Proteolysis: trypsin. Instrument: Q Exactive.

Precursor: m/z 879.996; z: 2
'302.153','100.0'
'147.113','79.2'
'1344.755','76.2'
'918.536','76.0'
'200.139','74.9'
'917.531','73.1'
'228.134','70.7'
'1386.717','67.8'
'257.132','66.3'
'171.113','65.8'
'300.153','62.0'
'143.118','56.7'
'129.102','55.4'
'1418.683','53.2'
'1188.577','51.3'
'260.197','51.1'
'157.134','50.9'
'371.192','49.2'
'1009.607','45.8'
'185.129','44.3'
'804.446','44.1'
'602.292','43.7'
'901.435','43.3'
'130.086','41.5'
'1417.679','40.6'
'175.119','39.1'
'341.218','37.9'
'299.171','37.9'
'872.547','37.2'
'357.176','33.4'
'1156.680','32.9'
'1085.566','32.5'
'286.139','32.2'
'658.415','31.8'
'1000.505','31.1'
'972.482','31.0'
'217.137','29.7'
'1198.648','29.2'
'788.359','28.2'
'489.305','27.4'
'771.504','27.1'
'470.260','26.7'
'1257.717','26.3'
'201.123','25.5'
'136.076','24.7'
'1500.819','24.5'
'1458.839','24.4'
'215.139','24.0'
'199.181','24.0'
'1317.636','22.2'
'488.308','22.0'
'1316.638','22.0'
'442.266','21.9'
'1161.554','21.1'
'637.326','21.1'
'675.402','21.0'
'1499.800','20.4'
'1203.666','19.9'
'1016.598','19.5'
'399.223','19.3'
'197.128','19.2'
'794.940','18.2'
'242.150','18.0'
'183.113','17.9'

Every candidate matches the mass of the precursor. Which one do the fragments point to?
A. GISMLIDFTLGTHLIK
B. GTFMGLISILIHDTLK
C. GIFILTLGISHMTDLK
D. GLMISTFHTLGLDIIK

Answer D: GLMISTFHTLGLDIIK. b and y ions matched to peaks: 7 for A, 3 for B, 5 for C and 15 for D.

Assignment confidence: firm, 99%
Interpreted peaks: 129.102 -> y(1)-H2O | 130.086 -> y(1)-NH3 | 143.118 -> a(2) | 147.113 -> y(1) | 171.113 -> b(2) | 260.197 -> y(2) | 286.139 -> internal GLD | 302.153 -> b(3) | 399.223 -> internal LGLD | 488.308 -> y(4) | 658.415 -> y(6) | 771.504 -> y(7) | 794.940 -> y(14)++ | 872.547 -> y(8) | 1009.607 -> y(9) | 1156.680 -> y(10) | 1257.717 -> y(11) | 1344.755 -> y(12) | 1386.717 -> b(13) | 1499.800 -> b(14)
Probable second peptide in the scan: NLLTQGMVVAETYYR (2+), giving 175.119 -> y(1) | 228.134 -> b(2) | 341.218 -> b(3) | 442.266 -> b(4) | 602.292 -> y(4) | 1000.505 -> y(8) | 1188.577 -> y(10) | 1316.638 -> y(11) | 1417.679 -> y(12)